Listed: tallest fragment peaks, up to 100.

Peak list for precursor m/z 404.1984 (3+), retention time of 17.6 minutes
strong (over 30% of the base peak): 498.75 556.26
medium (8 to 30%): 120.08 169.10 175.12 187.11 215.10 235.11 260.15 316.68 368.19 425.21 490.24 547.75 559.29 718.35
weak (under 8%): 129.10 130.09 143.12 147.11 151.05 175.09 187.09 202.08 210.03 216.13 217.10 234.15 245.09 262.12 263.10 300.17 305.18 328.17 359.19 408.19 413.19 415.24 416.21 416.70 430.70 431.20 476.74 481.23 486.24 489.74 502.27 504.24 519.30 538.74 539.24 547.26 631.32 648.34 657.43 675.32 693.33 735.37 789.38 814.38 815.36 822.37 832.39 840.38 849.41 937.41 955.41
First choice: VDFNSESTRR
Probability correct: 0.99
Molecular formula: C49H79N17O19
Calculated monoisotopic mass: 1209.5738 Da
Error: -0.4 ppm
Backbone bonds with an ion: 7 of 9
Measured neutral mass: 1209.573 Da
Specificity: one end was not made by the enzyme
Stretches of unproven order: S7-R9
Identified fragments: 175.12 is y1 | 519.30 is y4 | 260.15 is y4^2 | 648.34 is y5 | 735.37 is y6 | 368.19 is y6^2 | 849.41 is y7 | 425.21 is y7^2 | 498.75 is y8^2 | 556.26 is y9^2 | 215.10 is b2 | 415.24 is y3-NH3 | 502.27 is y4-NH3 | 631.32 is y5-NH3 | 718.35 is y6-NH3 | 359.19 is y6-H2O^2 | 832.39 is y7-NH3 | 416.21 is y7-H2O^2 | 416.70 is y7-NH3^2 | 489.74 is y8-H2O^2 | 490.24 is y8-NH3^2 | 547.26 is y9-H2O^2 | 547.75 is y9-NH3^2 | 187.11 is a2 | 202.08 is int NS | 235.11 is int DF-CO | 262.12 is int FN | 263.10 is int DF | 120.08 is imm(F)

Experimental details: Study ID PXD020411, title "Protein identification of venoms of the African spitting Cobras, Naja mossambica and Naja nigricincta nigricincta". Species listed for the study: Naja mossambica and Naja nigricincta nigricincta. Sample details: material: venom; extract: unstained SDS-PAGE, in-gel trypsin digestion; method: DDA re-run with precursor exclusion list. Enzyme used for proteolysis: trypsin.